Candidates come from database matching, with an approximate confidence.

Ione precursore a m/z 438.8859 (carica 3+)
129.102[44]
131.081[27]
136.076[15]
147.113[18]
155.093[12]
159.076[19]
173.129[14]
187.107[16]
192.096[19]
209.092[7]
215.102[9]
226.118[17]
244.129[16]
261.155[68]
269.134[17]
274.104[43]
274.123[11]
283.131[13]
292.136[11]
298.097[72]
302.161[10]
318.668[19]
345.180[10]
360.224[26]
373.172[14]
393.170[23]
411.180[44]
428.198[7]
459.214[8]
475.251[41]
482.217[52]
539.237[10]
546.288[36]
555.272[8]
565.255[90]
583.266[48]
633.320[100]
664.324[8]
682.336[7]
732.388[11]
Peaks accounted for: y(6) at 633.32, b(5)-H2O at 565.26, b(2) at 298.10, y(2) at 261.16, b(4) at 482.22, b(5) at 583.27, b(3) at 411.18, y(1)-H2O at 129.10, int(SAD) at 274.10, y(4) at 475.25, y(5) at 546.29, y(2)^2 at 131.08, y(3) at 360.22, b(3)-H2O at 393.17, int(SA) at 159.08, y(1) at 147.11, int(VS) at 187.11, y(2)-NH3 at 244.13, int(VSAD) at 373.17, b(5)-H2O^2 at 283.13, b(5)^2 at 292.14, y(7) at 732.39, int(C(cam)L) at 274.12, y(9)^3 at 302.16, int(DV) at 215.10, b(6)-H2O at 664.32, a(5) at 555.27, b(6) at 682.34
What it could be: {"HC(cam)LATVSADVNK": "near certain"}
Modified residues: carbamidomethylation on C2; Formula: C54H91N17O19S; Precursor mass error: -3.0 ppm; Share of listed intensity explained: 85%; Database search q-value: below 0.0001; Source protein: Dynactin subunit 1 (LOC113492373, A0A7E5VBP3); Protein positions: 907-918; Residues whose order the peaks leave open: H1-C2

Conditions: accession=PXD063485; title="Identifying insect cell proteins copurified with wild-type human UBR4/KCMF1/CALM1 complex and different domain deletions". Source species: Trichoplusia ni. Recorded for this sample: strain: High Five cells; material: purified recombinant human UBR4/KCMF1/CALM1 complex with copurified insect proteins; extract: HisTrap affinity and size-exclusion purification. Digestion of the proteins employed trypsin. Fragment spectra were generated by HCD and measured on Orbitrap Exploris 480.